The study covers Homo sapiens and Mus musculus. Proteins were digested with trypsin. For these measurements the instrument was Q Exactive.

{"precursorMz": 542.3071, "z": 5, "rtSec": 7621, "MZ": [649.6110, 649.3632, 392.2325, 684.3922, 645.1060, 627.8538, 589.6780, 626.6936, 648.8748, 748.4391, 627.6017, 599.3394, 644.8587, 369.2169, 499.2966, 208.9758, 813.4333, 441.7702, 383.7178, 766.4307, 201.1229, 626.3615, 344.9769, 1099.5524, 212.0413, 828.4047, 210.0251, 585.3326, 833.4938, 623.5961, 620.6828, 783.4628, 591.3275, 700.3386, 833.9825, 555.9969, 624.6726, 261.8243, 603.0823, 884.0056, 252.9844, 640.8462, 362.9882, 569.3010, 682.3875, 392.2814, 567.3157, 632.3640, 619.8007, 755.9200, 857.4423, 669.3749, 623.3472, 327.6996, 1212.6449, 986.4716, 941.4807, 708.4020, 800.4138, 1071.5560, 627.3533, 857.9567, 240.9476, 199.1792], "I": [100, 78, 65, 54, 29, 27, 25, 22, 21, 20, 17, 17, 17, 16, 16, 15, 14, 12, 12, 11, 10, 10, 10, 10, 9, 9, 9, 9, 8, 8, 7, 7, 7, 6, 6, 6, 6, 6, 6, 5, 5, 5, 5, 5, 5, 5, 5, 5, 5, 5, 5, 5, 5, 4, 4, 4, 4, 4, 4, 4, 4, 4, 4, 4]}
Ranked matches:
1. ISVREPMQTGIKAVDSLVPIGRGQR: 0.99
PTMs: none
Elemental formula: C116H203N37O35S
Theoretical neutral mass: 2706.4963 Da
Bonds covered: 13 of 24
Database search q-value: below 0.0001
Measured neutral mass: 2706.499 Da
Order not fixed by the main ion series: I1-S2, V3-E5, D15-L17, P19-R25
Fragment ions: b(2) (201.1229); y(7)^3 (261.8243); y(7)-17^2 (383.7178); y(7)^2 (392.2325); y(8)^2 (441.7702); y(14)^3 (499.2966); y(16)^3 (555.9969); b(5)-18 (567.3157); b(5) (585.3326); y(17)^3 (589.6780); y(11)^2 (599.3394); y(18)^3 (632.3640); y(12)^2 (648.8748); y(6)-17 (669.3749); b(6) (682.3875); y(13)^2 (684.3922); y(20)^3 (708.4020); y(14)^2 (748.4391); b(14)^2 (755.9200); y(7)-17 (766.4307); y(7) (783.4628); b(7) (813.4333); y(16)^2 (833.4938); y(17)^2 (884.0056); b(8) (941.4807); a(10) (1071.5560); b(10) (1099.5524); b(11) (1212.6449)